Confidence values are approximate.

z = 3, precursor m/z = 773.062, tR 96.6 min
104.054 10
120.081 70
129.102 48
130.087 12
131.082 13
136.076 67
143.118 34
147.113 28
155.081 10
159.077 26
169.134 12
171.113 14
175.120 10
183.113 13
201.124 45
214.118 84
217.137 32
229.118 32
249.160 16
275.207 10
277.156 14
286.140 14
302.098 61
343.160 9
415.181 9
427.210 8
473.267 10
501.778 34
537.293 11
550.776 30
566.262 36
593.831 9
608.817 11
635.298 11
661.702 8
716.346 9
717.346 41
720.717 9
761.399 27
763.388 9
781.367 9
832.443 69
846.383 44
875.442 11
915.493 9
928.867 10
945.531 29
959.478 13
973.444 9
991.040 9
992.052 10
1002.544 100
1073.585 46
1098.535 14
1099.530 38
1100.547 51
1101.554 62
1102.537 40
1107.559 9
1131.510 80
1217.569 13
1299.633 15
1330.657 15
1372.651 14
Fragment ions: {"129.102": "y1-H2O", "130.087": "y1-NH3", "131.082": "a2", "147.113": "y1", "159.077": "b2", "275.207": "y2", "286.140": "int(IGD)", "415.181": "b8-NH3²⁺", "473.267": "y8²⁺", "501.778": "y9²⁺", "537.293": "y10²⁺", "566.262": "b11²⁺", "593.831": "y11²⁺", "717.346": "b7", "761.399": "y6", "832.443": "y7", "846.383": "b8", "945.531": "y8", "959.478": "b9", "1002.544": "y9", "1073.585": "y10", "1131.510": "b11", "1372.651": "b14"}
Top hit: SASDKEVEIGDLAGLAEDLEKK 0.99
PTMs: none | Chemical formula: C98H165N25O39 | Calculated mass: 2316.1697 Da | Cleavages seen: 12 of 21 | Measured neutral mass: 2316.164 Da | Order not fixed by the main ion series: S1-A2, S3-V7, G10-D11, E17-E20

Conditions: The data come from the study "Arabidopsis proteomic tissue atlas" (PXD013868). Source organism: Arabidopsis thaliana. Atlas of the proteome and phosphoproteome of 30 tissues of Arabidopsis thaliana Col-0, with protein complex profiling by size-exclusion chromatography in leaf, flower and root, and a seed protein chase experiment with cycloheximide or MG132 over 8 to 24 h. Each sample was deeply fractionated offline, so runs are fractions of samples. Experimental condition: strain: Columbia-0; genotype: wild type. The proteins underwent trypsin digestion. Peptides were fragmented with HCD and the spectra were recorded on Q Exactive HF.